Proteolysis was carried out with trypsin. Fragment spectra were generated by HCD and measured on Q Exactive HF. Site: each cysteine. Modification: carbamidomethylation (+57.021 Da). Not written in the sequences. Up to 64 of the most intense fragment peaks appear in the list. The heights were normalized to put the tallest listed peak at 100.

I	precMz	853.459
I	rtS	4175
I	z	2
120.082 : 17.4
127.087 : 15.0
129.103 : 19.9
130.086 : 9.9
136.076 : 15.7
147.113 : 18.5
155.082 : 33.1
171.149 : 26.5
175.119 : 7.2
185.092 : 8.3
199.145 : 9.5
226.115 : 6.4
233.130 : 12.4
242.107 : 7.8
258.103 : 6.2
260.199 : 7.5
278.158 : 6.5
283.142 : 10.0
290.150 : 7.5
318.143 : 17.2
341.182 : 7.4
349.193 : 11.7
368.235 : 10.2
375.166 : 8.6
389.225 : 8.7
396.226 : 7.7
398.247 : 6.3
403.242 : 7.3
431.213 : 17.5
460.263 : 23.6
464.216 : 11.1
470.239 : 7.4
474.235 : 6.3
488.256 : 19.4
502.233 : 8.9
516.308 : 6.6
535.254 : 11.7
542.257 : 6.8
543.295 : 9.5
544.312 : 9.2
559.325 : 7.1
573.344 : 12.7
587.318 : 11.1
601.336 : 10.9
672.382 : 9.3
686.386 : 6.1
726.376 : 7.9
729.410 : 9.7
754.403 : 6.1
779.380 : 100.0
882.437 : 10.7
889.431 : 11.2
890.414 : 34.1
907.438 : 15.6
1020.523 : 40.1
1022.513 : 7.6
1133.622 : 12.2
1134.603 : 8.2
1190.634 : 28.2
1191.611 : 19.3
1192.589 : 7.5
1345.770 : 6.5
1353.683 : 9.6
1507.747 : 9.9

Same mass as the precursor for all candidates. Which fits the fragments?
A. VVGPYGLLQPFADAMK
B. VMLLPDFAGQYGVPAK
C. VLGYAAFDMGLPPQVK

Choice A, VVGPYGLLQPFADAMK. Matches among the b and y ions: 14 for A, 1 for B and 1 for C.

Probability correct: 0.99
Ions assigned: 120.08 F immonium | 127.09 GP-CO internal | 129.10 y1-H2O | 130.09 y1-NH3 | 136.08 Y immonium | 147.11 y1 | 155.08 GP internal | 171.15 a2 | 199.15 b2 | 278.16 y2 | 318.14 GPY internal | 349.19 y3 | 375.17 GPYG internal | 464.22 y4 | 502.23 PFADA internal | 535.25 y5 | 544.31 PYGLL internal | 686.39 b7 | 779.38 y7 | 889.43 y8-H2O | 890.41 y8-NH3 | 907.44 y8 | 1020.52 y9 | 1133.62 y10 | 1190.63 y11 | 1353.68 y12 | 1507.75 y14